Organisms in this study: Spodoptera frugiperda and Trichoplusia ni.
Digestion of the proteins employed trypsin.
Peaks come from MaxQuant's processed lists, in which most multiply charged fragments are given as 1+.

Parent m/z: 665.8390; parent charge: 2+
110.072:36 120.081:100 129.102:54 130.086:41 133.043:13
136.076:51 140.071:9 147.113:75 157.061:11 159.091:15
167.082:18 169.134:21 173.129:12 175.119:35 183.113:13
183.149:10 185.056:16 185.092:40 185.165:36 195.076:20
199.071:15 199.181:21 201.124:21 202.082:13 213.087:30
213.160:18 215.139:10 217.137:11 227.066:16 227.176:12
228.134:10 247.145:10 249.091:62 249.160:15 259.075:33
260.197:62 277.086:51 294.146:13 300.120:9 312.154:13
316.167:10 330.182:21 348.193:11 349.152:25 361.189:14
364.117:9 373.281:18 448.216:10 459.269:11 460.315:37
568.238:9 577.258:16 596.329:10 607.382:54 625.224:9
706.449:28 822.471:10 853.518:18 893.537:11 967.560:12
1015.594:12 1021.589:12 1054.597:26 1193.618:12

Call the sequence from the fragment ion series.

The 2+ precursor at m/z 665.8390 corresponds to a neutral mass of 1329.663 Da.

The y ladder begins at 19.018 (water plus a proton) and is read from the C-terminus:
y1 147.113: +128.095 = K
y2 260.197: +113.084 = L/I
y3 373.281: +113.084 = L/I
y4 460.315: +87.034 = S
y5 607.382: +147.067 = F
y6 706.449: +99.067 = V
y7 853.518: +147.069 = F
y8 967.560: +114.042 = N
y9 1054.597: +87.037 = S
End of the y ladder to MH+: 276.07 = possibly E + M(+15.99) (order not shown)

b series | from N-terminus | start H+ (1.007):
b2 277.086: +276.079 = possibly E + M(+15.99) (order not shown)
b3 364.117: +87.031 = S
b5 625.224: +261.107 = possibly F + N (order not shown)

So far the sequence reads [gap 276.079]SNFVFSLLK, with masses in place of the unread parts. L is written for L/I.

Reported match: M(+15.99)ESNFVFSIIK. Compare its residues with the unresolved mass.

276.079: M(+15.99)E, 276.078 by calculation
The peptide's calculated mass is 1329.664 Da.

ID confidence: 99%
Assignments:
147.11	y1
260.20	y2
373.28	y3
460.32	y4
607.38	y5
706.45	y6
853.52	y7
967.56	y8
1054.60	y9
277.09	b2
364.12	b3
625.22	b5
129.10	y1-H2O
130.09	y1-NH3
213.09	b2-CH4SO
259.08	b2-H2O
300.12	b3-CH4SO
249.09	a2
173.13	SI-CO internal
183.11	SI-H2O internal
199.18	II-CO internal
201.12	SI internal
202.08	SN internal
227.18	II internal
247.15	FV internal
330.18	FSI-H2O internal
348.19	FSI internal
349.15	SNF internal
361.19	NFV internal
448.22	SNFV internal
120.08	Imm-F